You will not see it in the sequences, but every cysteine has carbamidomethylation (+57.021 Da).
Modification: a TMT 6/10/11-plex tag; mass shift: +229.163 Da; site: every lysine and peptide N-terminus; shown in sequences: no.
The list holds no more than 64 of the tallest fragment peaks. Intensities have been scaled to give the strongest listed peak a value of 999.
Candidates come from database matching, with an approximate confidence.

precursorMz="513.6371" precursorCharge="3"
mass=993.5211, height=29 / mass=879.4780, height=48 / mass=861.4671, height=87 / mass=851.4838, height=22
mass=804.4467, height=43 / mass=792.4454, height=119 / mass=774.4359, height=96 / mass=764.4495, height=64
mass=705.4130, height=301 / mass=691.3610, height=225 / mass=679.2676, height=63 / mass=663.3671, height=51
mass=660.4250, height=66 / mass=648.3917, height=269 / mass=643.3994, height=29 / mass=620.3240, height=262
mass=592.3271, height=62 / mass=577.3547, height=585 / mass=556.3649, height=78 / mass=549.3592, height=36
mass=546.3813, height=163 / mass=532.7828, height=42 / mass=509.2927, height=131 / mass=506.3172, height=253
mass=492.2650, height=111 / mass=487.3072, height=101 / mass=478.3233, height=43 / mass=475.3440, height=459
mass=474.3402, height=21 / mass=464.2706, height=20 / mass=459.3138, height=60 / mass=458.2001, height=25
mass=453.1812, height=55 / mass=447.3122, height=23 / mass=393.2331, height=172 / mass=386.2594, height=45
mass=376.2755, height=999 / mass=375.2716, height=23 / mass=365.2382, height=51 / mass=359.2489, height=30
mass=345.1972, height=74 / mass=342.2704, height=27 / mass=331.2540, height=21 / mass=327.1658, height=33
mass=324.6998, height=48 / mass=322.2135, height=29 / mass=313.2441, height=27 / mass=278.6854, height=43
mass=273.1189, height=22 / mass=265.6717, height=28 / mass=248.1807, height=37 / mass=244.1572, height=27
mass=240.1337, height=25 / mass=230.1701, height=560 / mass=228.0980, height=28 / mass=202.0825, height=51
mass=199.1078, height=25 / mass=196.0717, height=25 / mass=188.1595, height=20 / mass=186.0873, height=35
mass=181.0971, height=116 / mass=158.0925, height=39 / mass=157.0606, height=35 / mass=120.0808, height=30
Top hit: YLAAGSSNAVK 99%
Elemental formula: C63[13C]8H117N15[15N]2O20; Source protein: Rab-like protein 3 (RABL3, Q5HYI8); Location: 185-195; Neutral mass: 1537.889 Da; Order not shown by the fragments: none
Assignments:
mass=993.5211, height=29 [b8+] / mass=879.4780, height=48 [b7+] / mass=861.4671, height=87 [b7-H2O+] / mass=851.4838, height=22 [a7+]
mass=804.4467, height=43 [?] / mass=792.4454, height=119 [b6+] / mass=774.4359, height=96 [b6-H2O+] / mass=764.4495, height=64 [a6+]
mass=705.4130, height=301 [b5+] / mass=691.3610, height=225 [?] / mass=679.2676, height=63 [?] / mass=663.3671, height=51 [?]
mass=660.4250, height=66 [y4+] / mass=648.3917, height=269 [b4+] / mass=643.3994, height=29 [y4-NH3+] / mass=620.3240, height=262 [?]
mass=592.3271, height=62 [?] / mass=577.3547, height=585 [b3+] / mass=556.3649, height=78 [?] / mass=549.3592, height=36 [a3+]
mass=546.3813, height=163 [y3+] / mass=532.7828, height=42 [?] / mass=509.2927, height=131 [?] / mass=506.3172, height=253 [b2+]
mass=492.2650, height=111 [?] / mass=487.3072, height=101 [?] / mass=478.3233, height=43 [a2+] / mass=475.3440, height=459 [y2+]
mass=474.3402, height=21 [?] / mass=464.2706, height=20 [?] / mass=459.3138, height=60 [?] / mass=458.2001, height=25 [?]
mass=453.1812, height=55 [?] / mass=447.3122, height=23 [?] / mass=393.2331, height=172 [b1+] / mass=386.2594, height=45 [?]
mass=376.2755, height=999 [y1+] / mass=375.2716, height=23 [?] / mass=365.2382, height=51 [a1+] / mass=359.2489, height=30 [y1-NH3+]
mass=345.1972, height=74 [y9+++] / mass=342.2704, height=27 [?] / mass=331.2540, height=21 [?] / mass=327.1658, height=33 [?]
mass=324.6998, height=48 [?] / mass=322.2135, height=29 [?] / mass=313.2441, height=27 [?] / mass=278.6854, height=43 [?]
mass=273.1189, height=22 [internal SNA] / mass=265.6717, height=28 [?] / mass=248.1807, height=37 [?] / mass=244.1572, height=27 [?]
mass=240.1337, height=25 [?] / mass=230.1701, height=560 [whole tag] / mass=228.0980, height=28 [?] / mass=202.0825, height=51 [internal SN]
mass=199.1078, height=25 [?] / mass=196.0717, height=25 [?] / mass=188.1595, height=20 [?] / mass=186.0873, height=35 [internal NA]
mass=181.0971, height=116 [?] / mass=158.0925, height=39 [internal NA-CO] / mass=157.0606, height=35 [?] / mass=120.0808, height=30 [?]

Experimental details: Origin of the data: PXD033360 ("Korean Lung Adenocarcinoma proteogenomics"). The analysed material came from Homo sapiens. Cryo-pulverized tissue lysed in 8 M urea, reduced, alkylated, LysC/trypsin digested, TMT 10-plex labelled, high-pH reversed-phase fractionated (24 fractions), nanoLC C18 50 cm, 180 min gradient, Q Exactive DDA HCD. Sample conditions: material: lung tissue; clinical group: never-smoker lung adenocarcinoma without EGFR or ALK alteration; extract: tryptic peptides, high-pH reversed-phase fraction, global proteome; fraction: 15. Proteins were subjected to digestion with trypsin. Instrument: Q Exactive, HCD.